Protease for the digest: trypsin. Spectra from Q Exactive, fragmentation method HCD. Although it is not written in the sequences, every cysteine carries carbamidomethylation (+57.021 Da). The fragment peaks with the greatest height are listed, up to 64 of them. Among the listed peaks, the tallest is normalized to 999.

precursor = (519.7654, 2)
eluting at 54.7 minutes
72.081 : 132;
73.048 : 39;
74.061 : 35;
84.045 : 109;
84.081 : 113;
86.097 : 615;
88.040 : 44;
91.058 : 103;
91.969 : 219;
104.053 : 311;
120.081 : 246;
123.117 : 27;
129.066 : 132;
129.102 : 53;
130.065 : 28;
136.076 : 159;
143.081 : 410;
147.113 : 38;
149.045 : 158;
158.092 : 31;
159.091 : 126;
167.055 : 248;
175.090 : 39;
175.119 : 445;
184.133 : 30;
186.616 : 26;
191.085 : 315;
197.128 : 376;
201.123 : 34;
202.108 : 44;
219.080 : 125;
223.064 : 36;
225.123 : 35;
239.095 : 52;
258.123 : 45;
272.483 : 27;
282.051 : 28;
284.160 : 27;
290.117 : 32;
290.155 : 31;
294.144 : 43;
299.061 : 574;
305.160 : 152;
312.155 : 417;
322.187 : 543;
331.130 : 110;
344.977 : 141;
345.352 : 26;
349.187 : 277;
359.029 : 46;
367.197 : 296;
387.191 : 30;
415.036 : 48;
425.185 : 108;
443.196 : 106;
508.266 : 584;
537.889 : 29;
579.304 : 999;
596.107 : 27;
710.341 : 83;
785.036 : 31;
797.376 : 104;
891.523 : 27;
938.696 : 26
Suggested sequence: QISMAWFR
P(correct): 99%
Not ruled out: none
Mods: none; Theoretical neutral mass: 1037.5117 Da; Mass error: +4.4 ppm; Share of listed intensity explained: 55%; Bond coverage: 6 of 7; Precursor neutral mass: 1037.516 Da; Residues the ladder does not order: Q1-I2
Peak annotations: 579.304 = y4 | 86.097 = imm(L/I) | 508.266 = y3 | 322.187 = y2 | 175.119 = y1 | 312.155 = b3-NH3 | 191.085 = int(SM-CO) | 104.053 = imm(M) | 120.081 = imm(F) | 305.160 = y2-NH3 | 159.091 = imm(W) | 219.080 = int(SM) | 84.045 = imm(Q-NH3) | 443.196 = b4-NH3 | 797.376 = y6 | 710.341 = y5 | 258.123 = int(AW) | 225.123 = b2-NH3 | 201.123 = int(IS) | 290.117 = int(SMA) | 290.155 = y4²⁺ | 158.092 = y1-NH3